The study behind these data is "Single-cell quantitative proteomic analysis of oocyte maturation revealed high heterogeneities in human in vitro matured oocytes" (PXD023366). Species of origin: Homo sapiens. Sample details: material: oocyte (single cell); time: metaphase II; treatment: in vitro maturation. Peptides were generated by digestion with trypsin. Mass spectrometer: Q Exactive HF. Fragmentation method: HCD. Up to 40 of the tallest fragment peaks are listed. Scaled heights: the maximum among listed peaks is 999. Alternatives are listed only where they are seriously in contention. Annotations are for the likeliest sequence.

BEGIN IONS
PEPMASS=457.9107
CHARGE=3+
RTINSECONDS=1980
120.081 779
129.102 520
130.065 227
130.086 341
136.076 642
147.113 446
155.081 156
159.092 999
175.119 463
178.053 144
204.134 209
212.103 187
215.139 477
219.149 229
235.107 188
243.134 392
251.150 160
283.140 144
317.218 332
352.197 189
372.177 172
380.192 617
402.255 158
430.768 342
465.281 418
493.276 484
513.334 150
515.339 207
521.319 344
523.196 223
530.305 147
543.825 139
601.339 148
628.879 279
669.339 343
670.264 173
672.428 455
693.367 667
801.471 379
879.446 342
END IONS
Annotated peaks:
y1: 175.119
y4: 521.319
y6: 693.367
y7: 879.446
b2: 155.081
b3: 212.103
b5: 380.192
b6: 493.276
a5: 352.197
a6: 465.281
internal GGPA: 283.140
imm F: 120.081
imm W: 159.092
Candidate sequences:
1. PGGPALWGDAFKR - 0.99
Mods: none
Formula: C64H94N18O16
Explained intensity: 43%
Cleavages seen: 7 of 12
From protein: Protein NipSnap homolog 3A (NIPSNAP3A, Q9UFN0)
Residues: 155-167
Precursor neutral mass: 1370.710 Da
Stretches of unproven order: P1-G2, P4-A5, G8-D9, A10-K12